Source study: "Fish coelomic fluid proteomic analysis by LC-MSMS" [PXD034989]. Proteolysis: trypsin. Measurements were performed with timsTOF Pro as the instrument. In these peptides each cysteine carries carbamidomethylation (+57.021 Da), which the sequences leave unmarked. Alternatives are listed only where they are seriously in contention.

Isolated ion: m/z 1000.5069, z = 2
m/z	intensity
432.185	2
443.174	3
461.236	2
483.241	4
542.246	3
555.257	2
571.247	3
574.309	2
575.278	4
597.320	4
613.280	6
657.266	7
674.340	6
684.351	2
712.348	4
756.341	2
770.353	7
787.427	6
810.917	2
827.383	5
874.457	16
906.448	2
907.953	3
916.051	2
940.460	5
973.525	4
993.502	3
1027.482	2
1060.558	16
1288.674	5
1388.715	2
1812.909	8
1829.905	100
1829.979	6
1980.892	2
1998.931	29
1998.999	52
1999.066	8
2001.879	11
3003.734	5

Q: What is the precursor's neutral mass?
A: Computed: 1998.999 Da. Method: (m/z − 1.00728) × 2.

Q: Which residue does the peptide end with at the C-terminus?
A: Lysine, K.

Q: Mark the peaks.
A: 461.236 (y4), 575.278 (y5), 674.340 (y6), 787.427 (y7), 874.457 (y8), 973.525 (y9), 1060.558 (y10), 1288.674 (y12), 1829.905 (y17), 613.280 (b6), 712.348 (b7), 827.383 (b8), 940.460 (b9), 1027.482 (b10), 906.448 (y17-18(2+)), 684.351 (a7), 443.174 (int PDTE), 542.246 (int PDTEV), 657.266 (int PDTEVD)

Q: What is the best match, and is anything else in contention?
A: AVPDTEVDISVSLVNEANK
ID confidence: 99%

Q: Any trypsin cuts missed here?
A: None were missed.

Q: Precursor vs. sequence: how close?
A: Expected m/z 1000.5128; deviation -5.9 ppm.

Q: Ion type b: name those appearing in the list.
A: b6, b7, b8, b9 and b10.